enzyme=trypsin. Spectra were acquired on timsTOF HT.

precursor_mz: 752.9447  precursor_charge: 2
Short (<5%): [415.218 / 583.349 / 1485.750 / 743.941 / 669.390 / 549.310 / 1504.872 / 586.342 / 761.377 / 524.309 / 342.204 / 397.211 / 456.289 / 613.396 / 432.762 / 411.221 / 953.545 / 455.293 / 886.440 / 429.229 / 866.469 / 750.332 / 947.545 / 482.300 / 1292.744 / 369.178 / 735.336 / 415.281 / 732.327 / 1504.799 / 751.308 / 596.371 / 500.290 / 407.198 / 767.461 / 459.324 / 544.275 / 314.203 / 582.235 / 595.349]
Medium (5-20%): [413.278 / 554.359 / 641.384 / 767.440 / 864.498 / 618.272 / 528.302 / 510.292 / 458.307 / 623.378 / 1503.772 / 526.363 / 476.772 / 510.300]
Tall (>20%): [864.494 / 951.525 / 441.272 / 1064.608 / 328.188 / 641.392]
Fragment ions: 458.307 -> y4 | 767.440 -> y7 +PPD | 864.494 -> y8 +P | 951.525 -> y9 +S | 1064.608 -> y10 +I | 328.188 -> b3 +IVD | 441.272 -> b4 +I | 554.359 -> b5 +I | 641.384 -> b6 +S | 623.378 -> b6-H2O | 413.278 -> a4 | 526.363 -> a5 | 613.396 -> a6 | 743.941 -> precursor-H2O++ | 1504.872 -> precursor | 342.204 -> DII internal
Possible identities: {"IVDIISPPPDIGIR": 0.99}
Modified residues: none
Elemental formula: C69H117N17O20
Backbone bonds with an ion: 6 of 13
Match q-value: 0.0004
Protein: Phage protein (A0A6M4B7D8)
Observed mass: 1503.875 Da
Termini: one end was not made by the enzyme